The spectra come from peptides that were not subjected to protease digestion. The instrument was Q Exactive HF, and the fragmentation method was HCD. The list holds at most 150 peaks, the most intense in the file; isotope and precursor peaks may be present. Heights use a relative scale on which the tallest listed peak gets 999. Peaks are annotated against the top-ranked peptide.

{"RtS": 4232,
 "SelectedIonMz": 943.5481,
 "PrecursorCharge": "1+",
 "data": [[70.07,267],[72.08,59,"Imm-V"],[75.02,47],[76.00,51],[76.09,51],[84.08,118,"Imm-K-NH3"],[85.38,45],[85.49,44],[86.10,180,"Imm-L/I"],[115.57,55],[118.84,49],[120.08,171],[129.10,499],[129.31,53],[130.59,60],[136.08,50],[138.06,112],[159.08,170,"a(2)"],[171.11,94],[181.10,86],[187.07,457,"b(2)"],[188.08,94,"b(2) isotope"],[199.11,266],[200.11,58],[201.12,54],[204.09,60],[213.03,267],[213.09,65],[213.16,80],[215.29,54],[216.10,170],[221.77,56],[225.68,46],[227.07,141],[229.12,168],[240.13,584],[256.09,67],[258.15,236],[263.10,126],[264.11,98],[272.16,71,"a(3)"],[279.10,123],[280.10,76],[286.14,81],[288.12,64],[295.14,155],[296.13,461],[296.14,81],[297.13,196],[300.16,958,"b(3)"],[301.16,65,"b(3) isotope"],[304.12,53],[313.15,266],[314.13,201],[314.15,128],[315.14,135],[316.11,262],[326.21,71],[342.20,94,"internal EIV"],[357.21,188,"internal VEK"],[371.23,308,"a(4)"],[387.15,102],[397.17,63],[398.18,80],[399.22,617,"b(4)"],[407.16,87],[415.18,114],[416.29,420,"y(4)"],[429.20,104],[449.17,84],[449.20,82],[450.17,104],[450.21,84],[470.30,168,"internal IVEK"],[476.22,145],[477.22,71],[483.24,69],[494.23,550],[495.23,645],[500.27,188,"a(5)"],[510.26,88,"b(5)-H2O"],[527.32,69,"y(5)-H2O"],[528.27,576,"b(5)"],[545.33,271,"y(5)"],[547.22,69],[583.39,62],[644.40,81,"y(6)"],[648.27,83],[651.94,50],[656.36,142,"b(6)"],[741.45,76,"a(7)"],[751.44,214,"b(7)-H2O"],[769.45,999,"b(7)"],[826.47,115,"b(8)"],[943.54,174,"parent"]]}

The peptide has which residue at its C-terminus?
Valine, V.

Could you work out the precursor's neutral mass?
Evaluating 1 × (m/z − 1.00728) gives 942.541 Da.

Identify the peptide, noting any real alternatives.
GEIVEKIGV - firm, 99%